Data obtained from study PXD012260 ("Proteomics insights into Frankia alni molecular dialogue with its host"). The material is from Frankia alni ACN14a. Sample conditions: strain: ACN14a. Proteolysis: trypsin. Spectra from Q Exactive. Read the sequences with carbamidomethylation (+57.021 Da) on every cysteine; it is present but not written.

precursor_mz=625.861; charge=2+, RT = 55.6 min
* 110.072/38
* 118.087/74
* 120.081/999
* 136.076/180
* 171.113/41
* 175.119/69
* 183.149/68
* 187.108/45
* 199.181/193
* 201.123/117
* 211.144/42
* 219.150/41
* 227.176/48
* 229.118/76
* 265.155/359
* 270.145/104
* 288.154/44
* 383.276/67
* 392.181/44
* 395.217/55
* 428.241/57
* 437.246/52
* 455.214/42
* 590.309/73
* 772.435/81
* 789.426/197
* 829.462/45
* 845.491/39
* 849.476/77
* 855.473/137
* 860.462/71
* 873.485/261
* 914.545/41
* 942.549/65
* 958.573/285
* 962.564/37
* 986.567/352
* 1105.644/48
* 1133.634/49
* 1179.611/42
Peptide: LLRPYETLFV (0.99)
Mods: none
Bonds covered: 6 of 9
Protein: LmbE-like protein (FRAAL6435, Q0RBX2)
Measured neutral mass: 1249.707 Da
Peaks accounted for: y1 at 118.087, y2 at 265.155, b2 at 227.176, b3 at 383.276, b6 at 772.435, b7 at 873.485, b7++ at 437.246, b8 at 986.567, b9 at 1133.634, b7-H2O at 855.473, b7-H2O++ at 428.241, a2 at 199.181, a7 at 845.491, a8 at 958.573, a9 at 1105.644, imm(F) at 120.081, imm(Y) at 136.076